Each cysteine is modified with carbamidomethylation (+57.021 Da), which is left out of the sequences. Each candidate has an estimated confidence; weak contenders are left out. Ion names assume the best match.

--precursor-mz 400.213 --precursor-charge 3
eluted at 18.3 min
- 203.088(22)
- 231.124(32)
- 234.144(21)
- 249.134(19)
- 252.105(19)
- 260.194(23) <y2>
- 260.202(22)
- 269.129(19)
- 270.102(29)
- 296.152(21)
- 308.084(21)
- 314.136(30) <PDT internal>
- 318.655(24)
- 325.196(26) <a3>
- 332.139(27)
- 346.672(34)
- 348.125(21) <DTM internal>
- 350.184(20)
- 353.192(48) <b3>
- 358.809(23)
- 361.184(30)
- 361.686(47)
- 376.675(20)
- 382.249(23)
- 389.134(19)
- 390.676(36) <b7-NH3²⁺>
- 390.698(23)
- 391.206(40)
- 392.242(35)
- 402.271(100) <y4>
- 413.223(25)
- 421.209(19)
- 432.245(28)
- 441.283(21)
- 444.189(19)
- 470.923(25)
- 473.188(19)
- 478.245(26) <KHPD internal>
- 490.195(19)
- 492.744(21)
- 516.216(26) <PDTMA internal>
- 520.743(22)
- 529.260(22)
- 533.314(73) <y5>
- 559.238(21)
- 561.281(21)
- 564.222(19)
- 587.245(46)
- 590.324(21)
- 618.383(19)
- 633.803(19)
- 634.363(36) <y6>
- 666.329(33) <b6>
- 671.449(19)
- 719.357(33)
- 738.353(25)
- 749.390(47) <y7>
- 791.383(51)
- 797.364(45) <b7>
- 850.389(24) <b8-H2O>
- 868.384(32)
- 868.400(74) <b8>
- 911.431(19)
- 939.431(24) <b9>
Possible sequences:
- SKHPDTMAAIK (confidence 0.99)
PTMs: none; Intensity explained: 37%; Backbone bonds with an ion: 7 of 10; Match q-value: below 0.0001; Precursor neutral mass: 1197.617 Da; Residues whose order the peaks leave open: S1-H3, I10-K11

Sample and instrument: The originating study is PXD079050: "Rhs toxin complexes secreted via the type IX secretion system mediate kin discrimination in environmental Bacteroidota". The sample originates from Chryseobacterium nematophagum. Sample details: material: culture supernatant (secreted proteins); time: overnight culture; extract: TCA precipitation. The protease used was trypsin. Recorded on timsTOF HT.